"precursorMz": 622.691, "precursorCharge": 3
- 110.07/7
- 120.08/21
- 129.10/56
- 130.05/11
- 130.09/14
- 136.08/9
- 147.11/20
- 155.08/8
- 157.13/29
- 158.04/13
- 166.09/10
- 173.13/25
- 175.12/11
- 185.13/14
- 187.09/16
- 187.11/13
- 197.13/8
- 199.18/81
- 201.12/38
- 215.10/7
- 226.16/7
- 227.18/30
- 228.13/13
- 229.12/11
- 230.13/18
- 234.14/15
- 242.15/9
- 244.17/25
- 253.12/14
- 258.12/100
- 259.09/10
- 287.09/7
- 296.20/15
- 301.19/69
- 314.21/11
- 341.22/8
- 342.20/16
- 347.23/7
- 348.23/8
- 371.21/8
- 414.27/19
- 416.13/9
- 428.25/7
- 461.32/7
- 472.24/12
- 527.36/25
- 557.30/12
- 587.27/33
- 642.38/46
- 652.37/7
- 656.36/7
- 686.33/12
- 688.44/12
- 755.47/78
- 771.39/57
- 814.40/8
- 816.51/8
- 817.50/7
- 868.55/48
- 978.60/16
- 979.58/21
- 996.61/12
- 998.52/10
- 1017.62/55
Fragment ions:
147.11	y1+ +K
244.17	y2+ +P
301.19	y3+ +G
414.27	y4+ +L
527.36	y5+ +L
642.38	y6+ +D
755.47	y7+ +L
868.55	y8+ +I
996.61	y9+ +Q
185.13	b2+ +AI
428.25	b4+ +KN[Deamidated]
557.30	b5+ +E
656.36	b6+ +V
771.39	b7+ +D
998.52	b9+ +VQ
129.10	y1-H2O+
130.09	y1-NH3+
226.16	y2-H2O+
978.60	y9-H2O+
979.58	y9-NH3+
296.20	b3-NH3+
157.13	a2+
155.08	internal-GP
187.11	internal-VD-CO
199.18	internal-IL-CO
201.12	internal-EV-CO
215.10	internal-VD
227.18	internal-IL
228.13	internal-VQ
229.12	internal-EV
242.15	internal-QI
341.22	internal-VQI
342.20	internal-ILD
472.24	internal-KN[Deamidated]EV
Rank 1: AIKN[Deamidated]EVDVQILDLLGPK (confidence 70%)
Observed mass: 1865.051 Da

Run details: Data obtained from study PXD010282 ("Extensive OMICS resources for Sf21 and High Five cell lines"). Organisms in this study: Spodoptera frugiperda and Trichoplusia ni. Recorded for this sample: strain: Sf21; material: cells; extract: tryptic peptides, high pH reversed-phase prefractionated; method: MaxQuant Andromeda peak list, HCD FTMS. Proteins were subjected to digestion with trypsin. Processing: isotope clusters collapsed and converted to charge 1; other peaks left as measured.